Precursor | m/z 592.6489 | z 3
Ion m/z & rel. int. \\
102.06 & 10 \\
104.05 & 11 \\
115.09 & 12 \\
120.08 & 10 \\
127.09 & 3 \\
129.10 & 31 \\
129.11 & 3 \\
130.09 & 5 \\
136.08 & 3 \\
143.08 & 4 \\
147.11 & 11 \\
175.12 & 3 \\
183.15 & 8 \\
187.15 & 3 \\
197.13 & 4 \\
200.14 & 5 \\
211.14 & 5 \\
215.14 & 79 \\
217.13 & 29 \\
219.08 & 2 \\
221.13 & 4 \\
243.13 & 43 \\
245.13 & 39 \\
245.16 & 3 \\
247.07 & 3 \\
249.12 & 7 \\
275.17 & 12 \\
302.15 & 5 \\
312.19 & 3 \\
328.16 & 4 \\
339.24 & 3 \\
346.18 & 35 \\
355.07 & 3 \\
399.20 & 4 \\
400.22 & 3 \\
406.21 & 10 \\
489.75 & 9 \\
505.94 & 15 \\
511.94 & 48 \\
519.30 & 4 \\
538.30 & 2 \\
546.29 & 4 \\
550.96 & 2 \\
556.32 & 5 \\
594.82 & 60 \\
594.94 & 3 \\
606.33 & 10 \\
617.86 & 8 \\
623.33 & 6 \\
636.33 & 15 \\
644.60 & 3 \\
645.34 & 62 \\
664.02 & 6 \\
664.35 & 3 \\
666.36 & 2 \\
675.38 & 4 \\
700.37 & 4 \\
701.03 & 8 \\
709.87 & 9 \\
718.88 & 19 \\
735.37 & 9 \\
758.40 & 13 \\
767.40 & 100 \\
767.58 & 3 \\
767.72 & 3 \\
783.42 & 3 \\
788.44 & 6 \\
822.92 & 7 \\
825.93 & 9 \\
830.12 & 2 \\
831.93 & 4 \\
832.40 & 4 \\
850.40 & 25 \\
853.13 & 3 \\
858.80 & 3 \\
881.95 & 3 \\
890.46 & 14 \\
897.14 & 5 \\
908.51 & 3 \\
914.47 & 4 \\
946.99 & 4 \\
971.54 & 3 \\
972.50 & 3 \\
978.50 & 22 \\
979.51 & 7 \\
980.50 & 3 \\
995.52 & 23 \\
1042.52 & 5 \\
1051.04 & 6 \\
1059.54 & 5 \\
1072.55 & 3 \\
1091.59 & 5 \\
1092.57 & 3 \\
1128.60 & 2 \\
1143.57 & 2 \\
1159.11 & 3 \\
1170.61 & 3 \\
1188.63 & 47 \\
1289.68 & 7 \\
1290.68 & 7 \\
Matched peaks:
| m/z | ion |
|---|---|
| 767.40 | y14^2 |
| 215.14 | a2 |
| 645.34 | y12^2 |
| 594.82 | y11^2 |
| 511.94 | y14^3 |
| 1188.63 | y11 |
| 243.13 | b2 |
| 245.13 | internal-PF |
| 346.18 | internal-PFT |
| 129.10 | y1-18 |
| 217.13 | internal-PF-28 |
| 850.40 | y8 |
| 978.50 | y9 |
| 718.88 | y13^2 |
| 636.33 | y12-18^2 |
| 758.40 | y14-18^2 |
| 275.17 | y3 |
| 147.11 | y1 |
| 104.05 | immonium M |
| 102.06 | immonium E |
| 606.33 | y6 |
| 120.08 | immonium F |
| 406.21 | y4 |
| 735.37 | y7 |
| 709.87 | y13-18^2 |
| 489.75 | y9^2 |
| 183.15 | internal-PI-28 |
| 822.92 | y15-18^2 |
| 1290.68 | y12 M+1 |
| 1289.68 | y12 |
| 249.12 | internal-FT |
| 556.32 | internal-PFTPI |
| 1091.59 | y10 |
| 211.14 | internal-PI |
| 200.14 | y2-18 |
| 302.15 | internal-LMG |
| 130.09 | y1-17 |
| 546.29 | y10^2 |
| 831.93 | y15^2 |
| 328.16 | internal-PFT-18 |
| 221.13 | internal-FT-28 |
| 519.30 | y5 |
| 339.24 | internal-PIK |
| 312.19 | a3 |
| 1170.61 | b10 |
Best match: LEPFTPIKDESLMGAK
Estimated probability: 99%
Mods: none
Theoretical neutral mass: 1774.9175 Da
Mass error: +4.1 ppm
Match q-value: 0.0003
Organism: Cellulophaga lytica
Observed mass: 1774.925 Da
Specificity: one end was not made by the enzyme
Residues whose order the peaks leave open: G14-A15

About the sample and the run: Organisms in this study: Cellulophaga lytica and Pseudosulfitobacter pseudonitzschiae. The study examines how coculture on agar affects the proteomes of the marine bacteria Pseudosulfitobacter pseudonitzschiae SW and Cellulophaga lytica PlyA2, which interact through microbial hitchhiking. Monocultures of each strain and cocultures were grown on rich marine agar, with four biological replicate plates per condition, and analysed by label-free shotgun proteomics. Conditions of this sample: material: cells from agar colonies; medium: RMAR agar (1.2% agar). Digested with trypsin. Fragmentation was carried out by HCD, with Orbitrap Exploris 480 as the instrument.